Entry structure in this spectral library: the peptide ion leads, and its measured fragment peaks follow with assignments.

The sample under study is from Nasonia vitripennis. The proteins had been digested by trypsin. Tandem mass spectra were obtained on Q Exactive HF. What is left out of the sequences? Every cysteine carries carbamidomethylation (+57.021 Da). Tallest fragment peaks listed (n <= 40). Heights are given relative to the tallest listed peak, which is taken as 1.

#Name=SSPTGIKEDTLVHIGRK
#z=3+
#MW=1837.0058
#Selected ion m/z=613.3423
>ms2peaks
555.321; 1.00 <y15+++>
610.379; 0.54 <y5>
129.102; 0.52 <y1-H2O>
832.478; 0.46 <y15++>
305.693; 0.39 <y5++>
473.319; 0.36 <y4>
733.427; 0.26 <y13++>
783.949; 0.25 <y14++>
147.076; 0.24 <a2>
648.378; 0.24 <y11++>
360.234; 0.21 <y3>
512.622; 0.20
584.332; 0.19 <y10++>
136.076; 0.18
709.445; 0.17 <y6>
462.291; 0.17 <y8++>
175.071; 0.16 <b2>
147.113; 0.12 <y1>
328.193; 0.12
175.119; 0.11
955.505; 0.11
355.227; 0.11 <y6++>
549.649; 0.11
607.666; 0.10 <prec-NH3+++>
171.112; 0.10 <int GI>
1054.577; 0.10
482.282; 0.10
199.180; 0.09
492.263; 0.09
491.762; 0.09
549.293; 0.09
605.283; 0.09
129.066; 0.09
768.428; 0.09
789.437; 0.09
577.274; 0.08
199.108; 0.08 <int PT>
341.217; 0.08
1228.638; 0.07 <b12>
570.640; 0.07
//
Confidence: very high, 99%